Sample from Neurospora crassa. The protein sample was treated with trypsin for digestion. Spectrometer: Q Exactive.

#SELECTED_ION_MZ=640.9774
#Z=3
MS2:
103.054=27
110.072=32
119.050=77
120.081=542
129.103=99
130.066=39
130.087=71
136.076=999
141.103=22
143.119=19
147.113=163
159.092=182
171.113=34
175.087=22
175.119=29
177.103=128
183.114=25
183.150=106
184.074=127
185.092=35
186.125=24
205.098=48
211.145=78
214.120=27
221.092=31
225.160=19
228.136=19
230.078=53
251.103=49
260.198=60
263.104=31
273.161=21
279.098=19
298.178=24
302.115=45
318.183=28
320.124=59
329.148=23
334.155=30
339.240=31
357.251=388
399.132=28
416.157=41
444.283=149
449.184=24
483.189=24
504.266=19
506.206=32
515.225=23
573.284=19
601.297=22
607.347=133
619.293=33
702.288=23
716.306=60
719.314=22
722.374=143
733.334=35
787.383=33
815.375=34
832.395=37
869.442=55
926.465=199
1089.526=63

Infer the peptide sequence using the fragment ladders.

The precursor has m/z 640.9774 and charge 3+, which gives a neutral mass of 1919.910 Da.

y fragments, read from the C-terminus, starting with one water and one proton (19.018):
y1 147.113: +128.095 = K
y2 260.198: +113.085 = L/I
y3 357.251: +97.053 = P
y4 444.283: +87.032 = S
y5 607.347: +163.064 = Y
y6 722.374: +115.027 = D
y7 869.442: +147.068 = F
y8 926.465: +57.023 = G
y9 1089.526: +163.061 = Y
End of the y ladder to MH+: 831.39 = residues not identified by this step

Take a proton (1.007) as the start and read the b series from the N-terminus:
b2 171.113: +170.106 = perhaps A + V, or G + L/I (order unknown)
b3 318.183: +147.070 = F
b4 504.266: +186.083 = W
b5 619.293: +115.027 = D
b6 733.334: +114.041 = N
b7 832.395: +99.061 = V

Putting the steps together: (170.106 Da)FWDNVYGFDYSPLK. This is not a full sequence. Leu and Ile weigh the same, so both are written L.

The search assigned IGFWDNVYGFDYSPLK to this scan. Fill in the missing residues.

170.106: IG, 170.106 by calculation
The peptide's calculated mass is 1919.909 Da.

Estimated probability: 99%
Peaks accounted for: 136.08 = imm Y; 120.08 = imm F; 357.25 = y3; 926.47 = y8; 159.09 = imm W; 147.11 = y1; 444.28 = y4; 722.37 = y6; 607.35 = y5; 177.10 = internal GF-CO; 183.15 = internal PL-CO; 129.10 = y1-H2O; 211.15 = internal PL; 130.09 = y1-NH3; 1089.53 = y9; 260.20 = y2; 716.31 = b6-NH3; 320.12 = internal GFD; 869.44 = y7; 230.08 = internal DN; 251.10 = internal YS; 205.10 = internal GF; 302.12 = internal WD; 416.16 = internal WDN; 832.40 = b7; 733.33 = b6; 185.09 = internal SP; 171.11 = b2; 815.38 = b7-NH3; 619.29 = b5; 506.21 = internal GFWD; 221.09 = internal YG; 263.10 = internal FD; 339.24 = y3-H2O; 334.16 = internal FW; 318.18 = b3; 214.12 = internal NV; 186.13 = internal NV-CO; 298.18 = internal SPL; 449.18 = internal FWD; 483.19 = internal YGFD; 329.15 = internal DNV; 515.23 = internal WDNV; 143.12 = a2; 279.10 = internal DY; 504.27 = b4